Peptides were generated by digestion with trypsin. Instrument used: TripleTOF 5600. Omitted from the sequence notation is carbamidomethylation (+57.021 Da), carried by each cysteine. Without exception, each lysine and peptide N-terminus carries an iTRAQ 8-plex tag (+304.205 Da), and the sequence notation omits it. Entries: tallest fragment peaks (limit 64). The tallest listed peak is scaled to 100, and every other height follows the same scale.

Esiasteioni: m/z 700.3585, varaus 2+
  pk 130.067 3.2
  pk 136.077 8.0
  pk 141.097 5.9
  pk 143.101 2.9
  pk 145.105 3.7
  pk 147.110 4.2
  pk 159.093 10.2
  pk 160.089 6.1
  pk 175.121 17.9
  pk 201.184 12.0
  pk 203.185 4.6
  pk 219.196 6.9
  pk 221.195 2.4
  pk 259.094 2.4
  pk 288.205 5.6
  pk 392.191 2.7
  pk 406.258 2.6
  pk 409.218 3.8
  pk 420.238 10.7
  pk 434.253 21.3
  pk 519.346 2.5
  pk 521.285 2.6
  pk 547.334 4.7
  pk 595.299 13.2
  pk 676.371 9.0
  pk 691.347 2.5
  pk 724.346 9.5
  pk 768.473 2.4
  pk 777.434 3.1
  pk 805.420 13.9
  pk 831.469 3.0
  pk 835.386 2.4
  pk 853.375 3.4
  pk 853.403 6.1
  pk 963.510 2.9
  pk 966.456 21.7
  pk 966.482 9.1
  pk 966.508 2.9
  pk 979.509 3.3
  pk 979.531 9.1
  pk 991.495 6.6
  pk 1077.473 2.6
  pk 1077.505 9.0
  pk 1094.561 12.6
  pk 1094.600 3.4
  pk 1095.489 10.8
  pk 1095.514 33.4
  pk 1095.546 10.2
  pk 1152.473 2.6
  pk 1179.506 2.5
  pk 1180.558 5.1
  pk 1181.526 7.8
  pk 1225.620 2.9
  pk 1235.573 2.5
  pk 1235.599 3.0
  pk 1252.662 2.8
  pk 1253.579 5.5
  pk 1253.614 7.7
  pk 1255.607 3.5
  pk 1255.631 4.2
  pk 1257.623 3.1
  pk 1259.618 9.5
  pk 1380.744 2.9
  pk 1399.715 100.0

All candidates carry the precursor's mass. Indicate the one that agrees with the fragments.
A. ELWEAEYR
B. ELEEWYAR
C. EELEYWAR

The peptide is ELEEWYAR (B).

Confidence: very strong, 99%
Matched peaks: precursor (1399.715); y7 (966.456); b1 (434.253); y1 (175.121); b4 (805.420); y4 (595.299); W immonium (159.093); y5 (724.346); b3 (676.371); Y immonium (136.077); b5 (991.495); b2 (547.334); y3 (409.218); y6 (853.375); a5 (963.510); b7 (1225.620); y3-NH3 (392.191); a1 (406.258); precursor-H2O^2 (691.347); a2 (519.346); y6-H2O (835.386)